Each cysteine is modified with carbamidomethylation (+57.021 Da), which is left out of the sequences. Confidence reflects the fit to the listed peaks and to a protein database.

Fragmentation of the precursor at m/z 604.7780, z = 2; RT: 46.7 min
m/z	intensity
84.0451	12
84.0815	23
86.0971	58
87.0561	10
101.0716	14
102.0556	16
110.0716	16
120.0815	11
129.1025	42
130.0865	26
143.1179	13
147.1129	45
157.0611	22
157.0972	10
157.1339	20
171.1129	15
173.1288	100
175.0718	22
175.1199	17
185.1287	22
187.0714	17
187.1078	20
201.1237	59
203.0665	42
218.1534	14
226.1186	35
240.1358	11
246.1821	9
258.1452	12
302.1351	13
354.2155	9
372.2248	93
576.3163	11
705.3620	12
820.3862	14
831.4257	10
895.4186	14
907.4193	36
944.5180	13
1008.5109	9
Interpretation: SDVSDEGFPQK, high, 99%
Modifications: none
Theoretical neutral mass: 1207.5357 Da
Intensity explained: 47%
Bond coverage: 7 of 10
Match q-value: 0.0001
Taxon: Caenorhabditis elegans
Measured neutral mass: 1207.541 Da
Residues the ladder does not order: S1-D2, G7-F8, P9-Q10
Fragment ions: 84.0451 (E-H2O immonium) | 84.0815 (K-NH3 immonium) | 101.0716 (Q immonium) | 102.0556 (E immonium) | 120.0815 (F immonium) | 129.1025 (y1-H2O) | 130.0865 (y1-NH3) | 147.1129 (y1) | 175.0718 (a2) | 203.0665 (b2) | 258.1452 (y2-NH3) | 302.1351 (b3) | 354.2155 (y3-H2O) | 372.2248 (y3) | 576.3163 (y5) | 705.3620 (y6) | 820.3862 (y7) | 907.4193 (y8)

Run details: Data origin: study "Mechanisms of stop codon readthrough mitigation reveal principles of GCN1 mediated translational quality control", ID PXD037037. The study's record names Caenorhabditis elegans and Homo sapiens. Proteolysis: trypsin. Acquisition details: instrument Q Exactive HF, fragmentation HCD.